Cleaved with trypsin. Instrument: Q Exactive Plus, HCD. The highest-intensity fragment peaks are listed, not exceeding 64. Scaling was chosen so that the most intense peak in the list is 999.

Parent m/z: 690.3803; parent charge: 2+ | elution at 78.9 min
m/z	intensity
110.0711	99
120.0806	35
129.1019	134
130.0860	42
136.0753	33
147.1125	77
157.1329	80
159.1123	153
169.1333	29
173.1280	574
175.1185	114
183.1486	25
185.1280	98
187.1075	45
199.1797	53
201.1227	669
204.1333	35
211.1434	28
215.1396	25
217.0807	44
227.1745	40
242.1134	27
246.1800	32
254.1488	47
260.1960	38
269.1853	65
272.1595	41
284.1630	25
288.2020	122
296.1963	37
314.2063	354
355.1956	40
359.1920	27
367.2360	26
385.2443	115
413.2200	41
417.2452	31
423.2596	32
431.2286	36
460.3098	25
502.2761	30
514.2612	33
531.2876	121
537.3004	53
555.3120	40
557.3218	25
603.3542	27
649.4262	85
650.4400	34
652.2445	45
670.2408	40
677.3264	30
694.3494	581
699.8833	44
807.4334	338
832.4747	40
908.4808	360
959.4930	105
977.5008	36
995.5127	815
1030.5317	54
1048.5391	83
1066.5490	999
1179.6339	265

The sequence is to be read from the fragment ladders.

The precursor has m/z 690.3803 and charge 2+, which gives a neutral mass of 1378.746 Da.

y ladder from the C-terminus, baseline water + proton = 19.018:
y1 175.1185: +156.1007 = R
y2 288.2020: +113.0835 = L/I
y3 417.2452: +129.0432 = E
y4 531.2876: +114.0424 = N
y5 694.3494: +163.0618 = Y
y6 807.4334: +113.0840 = L/I
y7 908.4808: +101.0474 = T
y8 995.5127: +87.0319 = S
y9 1066.5490: +71.0363 = A
y10 1179.6339: +113.0849 = L/I
Step from the last y ion to MH+: 200.12 = maybe L/I + S, or T + V; order not shown

b series, N-terminal residue first, counted from a proton (1.007):
b2 201.1227: +200.1154 = maybe L/I + S, or T + V; order not shown
b3 314.2063: +113.0836 = L/I
b4 385.2443: +71.0380 = A

The steps fix (200.1154 Da)LASTLYNELR, where a mass stands for residues that they leave open. Each L may be isoleucine.

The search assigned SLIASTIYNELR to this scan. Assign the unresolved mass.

200.1154: SL, 200.116 by calculation
Peptide mass: 1378.746 Da (calculated).

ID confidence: very strong
Peak assignments: 1066.55 y9+, 995.51 y8+, 201.12 b2+, 694.35 y5+, 173.13 a2+, 908.48 y7+, 314.21 b3+, 807.43 y6+, 1179.63 y10+, 288.20 y2+, 531.29 y4+, 385.24 b4+, 175.12 y1+, 185.13 IA internal, 1048.54 y9-H2O+, 157.13 IA-CO internal, 199.18 LI-CO internal, 254.15 IAS-H2O internal, 272.16 IAS internal, 227.17 LI internal, 555.31 b6-H2O+, 296.20 b3-H2O+, 977.50 y8-H2O+, 514.26 y4-NH3+, 136.08 immonium Y, 417.25 y3+, 677.33 y5-NH3+, 367.24 b4-H2O+, 215.14 TI internal